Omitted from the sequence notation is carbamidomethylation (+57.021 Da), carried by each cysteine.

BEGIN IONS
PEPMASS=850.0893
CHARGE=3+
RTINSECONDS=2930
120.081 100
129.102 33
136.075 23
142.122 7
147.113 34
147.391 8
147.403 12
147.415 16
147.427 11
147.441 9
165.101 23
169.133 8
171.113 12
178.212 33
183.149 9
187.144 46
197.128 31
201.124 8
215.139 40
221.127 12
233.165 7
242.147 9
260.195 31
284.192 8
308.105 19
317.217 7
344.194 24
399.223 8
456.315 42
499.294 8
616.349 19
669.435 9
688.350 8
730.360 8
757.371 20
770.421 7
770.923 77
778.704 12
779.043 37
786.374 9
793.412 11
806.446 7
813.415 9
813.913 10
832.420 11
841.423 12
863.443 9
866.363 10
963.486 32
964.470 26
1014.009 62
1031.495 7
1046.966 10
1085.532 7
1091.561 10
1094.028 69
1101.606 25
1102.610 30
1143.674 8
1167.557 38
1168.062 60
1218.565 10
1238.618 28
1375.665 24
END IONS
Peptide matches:
* LTFCTSNVIHHFFCDVNPVLK	0.99
Formula: C116H174N30O31S2
Precursor error: +2.3 ppm
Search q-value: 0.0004
Marked peaks:
imm F 120.081
y1-H2O 129.102
y1 147.113
a2 187.144
b2-H2O 197.128
b2 215.139
y2 260.195
internal FC 308.105
b3-H2O 344.194
y4 456.315
y6 669.435
y11²⁺ 688.350
y19³⁺ 778.704
y13²⁺ 813.415
y13²⁺ isotope 813.913
y16²⁺ 963.486
y17²⁺ 1014.009
b17²⁺ 1046.966
y9 1091.561
y18²⁺ 1094.028
y19²⁺ 1167.557
y19²⁺ isotope 1168.062
y10 1238.618
y11 1375.665

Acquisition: Sample conditions: run type: standard; material: synthetic tryptic peptide pool. The mass spectrometer used was Orbitrap Fusion ETD, with HCD as the fragmentation method. The peptides are synthetic standards.